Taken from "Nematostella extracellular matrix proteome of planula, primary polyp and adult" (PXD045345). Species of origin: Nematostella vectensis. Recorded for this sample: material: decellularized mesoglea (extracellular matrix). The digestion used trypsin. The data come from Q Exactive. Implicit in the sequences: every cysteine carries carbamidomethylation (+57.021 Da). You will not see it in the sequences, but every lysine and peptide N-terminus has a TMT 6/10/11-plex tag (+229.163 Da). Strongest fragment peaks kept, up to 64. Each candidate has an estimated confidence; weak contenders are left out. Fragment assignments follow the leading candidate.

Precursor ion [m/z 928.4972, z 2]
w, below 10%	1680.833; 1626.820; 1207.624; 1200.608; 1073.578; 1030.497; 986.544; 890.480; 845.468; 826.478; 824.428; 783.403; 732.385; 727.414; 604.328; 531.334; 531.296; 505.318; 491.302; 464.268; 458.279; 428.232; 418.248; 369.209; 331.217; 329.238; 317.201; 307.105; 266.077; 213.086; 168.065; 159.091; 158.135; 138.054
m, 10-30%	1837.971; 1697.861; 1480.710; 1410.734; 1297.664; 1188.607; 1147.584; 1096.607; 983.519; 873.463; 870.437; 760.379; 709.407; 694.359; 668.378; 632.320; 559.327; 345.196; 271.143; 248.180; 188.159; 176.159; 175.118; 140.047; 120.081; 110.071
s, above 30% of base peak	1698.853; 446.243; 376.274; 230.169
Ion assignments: {"376.274": "y1", "505.318": "y2", "668.378": "y3", "783.403": "y4", "870.437": "y5", "983.519": "y6", "1096.607": "y7", "1410.734": "y9", "317.201": "b1", "446.243": "b2", "632.320": "b3", "760.379": "b4", "873.463": "b5", "986.544": "b6", "1073.578": "b7", "1188.607": "b8", "1480.710": "b10", "428.232": "b2-H2O", "418.248": "a2", "604.328": "a3", "732.385": "a4", "845.468": "a5", "159.091": "imm W", "230.169": "whole tag"}
Possible sequences: {"SEWQLLSDYEK": "99%"}
PTMs: only the fixed ones
Calculated monoisotopic mass: 1854.9769 Da
Bond coverage: 10 of 10
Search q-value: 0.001
Source protein: Uncharacterized protein (NEMVEDRAFT_v1g243450, A7S7W7)
Residues: 279-289
Measured neutral mass: 1854.980 Da
Cleavage: one end was not made by the enzyme
Residues the ladder does not order: none